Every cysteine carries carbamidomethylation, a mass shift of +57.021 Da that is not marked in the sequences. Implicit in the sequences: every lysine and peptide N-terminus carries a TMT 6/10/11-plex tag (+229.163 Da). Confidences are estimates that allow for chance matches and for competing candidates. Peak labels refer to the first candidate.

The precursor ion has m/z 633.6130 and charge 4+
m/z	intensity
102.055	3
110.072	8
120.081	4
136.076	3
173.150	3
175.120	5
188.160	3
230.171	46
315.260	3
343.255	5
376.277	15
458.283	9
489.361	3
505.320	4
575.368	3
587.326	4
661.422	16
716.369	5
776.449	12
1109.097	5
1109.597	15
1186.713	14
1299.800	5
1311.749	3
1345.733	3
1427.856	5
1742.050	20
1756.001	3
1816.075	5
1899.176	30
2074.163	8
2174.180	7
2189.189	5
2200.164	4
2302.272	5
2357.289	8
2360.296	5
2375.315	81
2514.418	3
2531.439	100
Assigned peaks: y1 376.277, y2 505.320, y3 661.422, y4 776.449, y9 1345.733, y11 1816.075, y13 2074.163, y14 2189.189, b1 343.255, b2 458.283, b3 587.326, b4 716.369, b6 1186.713, b7 1299.800, b8 1427.856, b11 1756.001, a1 315.260, parent 2531.439, imm E 102.055, intact tag 230.171
Candidate: LDEELKIQAQEDREK
P(correct): 99%
Also possible: none in contention
PTMs: only the fixed ones | Precursor mass error: +0.7 ppm | Intensity explained: 55% | Cleavages seen: 11 of 14 | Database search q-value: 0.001 | Neutral mass: 2530.423 Da | Residues whose order the peaks leave open: L5-K6, A9-E11

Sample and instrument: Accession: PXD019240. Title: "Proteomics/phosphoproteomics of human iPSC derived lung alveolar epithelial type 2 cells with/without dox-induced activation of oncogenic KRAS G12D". The material is from Homo sapiens. Conditions of this sample: strain: iPSC line with NKX2-1 GFP and SFTPC tdTomato reporters; material: iPSC-derived alveolar epithelial type 2 cells; genotype: doxycycline-inducible KRAS G12D in AAVS1; extract: whole proteome; tmt mix: doxycycline vs vehicle. enzyme=trypsin. MS instrument: Q Exactive HF-X. Note that fragments of known charge are reported as if singly charged.